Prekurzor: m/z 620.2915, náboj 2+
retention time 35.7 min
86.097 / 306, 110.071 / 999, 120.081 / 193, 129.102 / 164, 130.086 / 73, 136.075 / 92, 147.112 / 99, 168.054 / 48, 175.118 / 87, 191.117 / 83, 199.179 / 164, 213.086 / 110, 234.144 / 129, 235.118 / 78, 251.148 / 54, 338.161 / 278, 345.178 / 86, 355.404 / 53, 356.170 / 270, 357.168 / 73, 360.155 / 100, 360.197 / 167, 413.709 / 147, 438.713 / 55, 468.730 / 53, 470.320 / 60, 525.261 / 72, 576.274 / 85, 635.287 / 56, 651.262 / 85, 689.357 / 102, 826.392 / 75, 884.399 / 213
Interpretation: AFHPDFYQSK
Certainty: probable, 90%
Modifications: none; Formula: C59H78N14O16; Theoretical neutral mass: 1238.5720 Da; Matched intensity: 65%; Bond coverage: 4 of 9; Taxon: Nitrospira moscoviensis; Residues whose order the peaks leave open: A1-H3, P4-F6, Y7-Q8
Explained peaks: 147.11 = y1, 234.14 = y2, 525.26 = y4, 884.40 = y7, 356.17 = b3, 129.10 = y1-H2O, 130.09 = y1-NH3, 345.18 = y3-NH3, 338.16 = b3-H2O, 191.12 = a2, 213.09 = internal PD, 235.12 = internal HP, 360.16 = internal PDF, 110.07 = Imm-H, 120.08 = Imm-F, 136.08 = Imm-Y

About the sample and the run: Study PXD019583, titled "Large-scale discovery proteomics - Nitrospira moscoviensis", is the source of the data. Sampled organism(s): Nitrospira moscoviensis. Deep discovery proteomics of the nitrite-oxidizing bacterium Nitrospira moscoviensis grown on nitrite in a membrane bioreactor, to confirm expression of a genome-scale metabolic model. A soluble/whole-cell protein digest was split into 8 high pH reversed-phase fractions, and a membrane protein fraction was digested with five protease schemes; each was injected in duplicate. Sample conditions: run type: fraction series; strain: M-1; genome: NZ_CP011801.1; material: cells; medium: NOB mineral salts medium with nitrite; setting: membrane bioreactor, steady state; extract: soluble protein fraction, high pH reversed-phase fractionated; fraction: high pH fraction 5. The peptides come from proteins digested with trypsin. The spectra were recorded on Q Exactive.